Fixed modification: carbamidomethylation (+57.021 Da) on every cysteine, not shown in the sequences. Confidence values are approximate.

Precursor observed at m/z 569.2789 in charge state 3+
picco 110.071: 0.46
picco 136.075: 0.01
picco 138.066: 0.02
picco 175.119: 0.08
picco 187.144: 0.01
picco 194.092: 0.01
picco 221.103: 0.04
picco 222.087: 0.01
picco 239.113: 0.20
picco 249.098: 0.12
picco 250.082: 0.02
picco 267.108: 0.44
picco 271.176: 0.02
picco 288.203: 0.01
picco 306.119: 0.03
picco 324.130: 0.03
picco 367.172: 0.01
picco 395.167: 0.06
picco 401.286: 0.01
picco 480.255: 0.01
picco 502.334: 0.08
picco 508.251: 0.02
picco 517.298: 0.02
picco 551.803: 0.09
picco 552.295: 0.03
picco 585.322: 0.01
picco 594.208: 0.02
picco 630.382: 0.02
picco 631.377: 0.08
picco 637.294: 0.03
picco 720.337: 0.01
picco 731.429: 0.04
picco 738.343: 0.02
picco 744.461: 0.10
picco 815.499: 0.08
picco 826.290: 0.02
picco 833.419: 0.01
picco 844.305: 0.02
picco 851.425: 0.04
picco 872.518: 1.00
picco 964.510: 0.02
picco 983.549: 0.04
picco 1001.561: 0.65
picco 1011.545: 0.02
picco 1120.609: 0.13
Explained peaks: H immonium (110.07), Y immonium (136.08), y_4 (517.30), b_5-H2O (594.21), y_5 (630.38), y_6 (731.43), b_7-H2O (844.31)
Rank 1: EGCHQYSLTIEQLK
Estimated probability: 60%
Neutral mass: 1704.815 Da

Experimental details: Digest: trypsin. Which instrument? Orbitrap Fusion Lumos.